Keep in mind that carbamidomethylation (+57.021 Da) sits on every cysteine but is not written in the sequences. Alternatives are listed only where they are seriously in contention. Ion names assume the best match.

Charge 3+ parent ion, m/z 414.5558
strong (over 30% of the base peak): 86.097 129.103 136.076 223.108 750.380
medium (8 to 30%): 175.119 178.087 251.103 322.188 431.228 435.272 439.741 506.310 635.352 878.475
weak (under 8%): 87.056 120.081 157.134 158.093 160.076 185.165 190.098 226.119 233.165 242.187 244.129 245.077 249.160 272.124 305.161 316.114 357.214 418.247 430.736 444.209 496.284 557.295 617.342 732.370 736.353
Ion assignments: 175.119 is y1, 322.188 is y2, 435.272 is y3, 506.310 is y4, 635.352 is y5, 750.380 is y6, 878.475 is y7, 439.741 is y7++, 496.284 is y8++, 251.103 is b2, 736.353 is b6, 158.093 is y1-NH3, 305.161 is y2-NH3, 418.247 is y3-NH3, 617.342 is y5-H2O, 732.370 is y6-H2O, 430.736 is y7-H2O++, 431.228 is y7-NH3++, 223.108 is a2, 242.187 is internal-IK, 244.129 is internal-KD, 245.077 is internal-DE, 316.114 is internal-DEA, 357.214 is internal-IKD, 444.209 is internal-KDEA, 86.097 is immonium L/I, 120.081 is immonium F, 136.076 is immonium Y
Proposed peptides:
- SYIKDEALFR, probability 0.99
Chemical formula: C57H88N14O17
Explained intensity: 78%
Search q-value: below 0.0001
From protein: Transaldolase (FUG_LOCUS55326, A0A4E9E673)
Location: 368-377
Residues the ladder does not order: S1-Y2

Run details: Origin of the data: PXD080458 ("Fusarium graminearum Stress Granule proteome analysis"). The biological material was derived from Fusarium graminearum. Recorded for this sample: extract: stress granule-enriched fraction. The enzyme used for digestion was trypsin. Instrument = Q Exactive.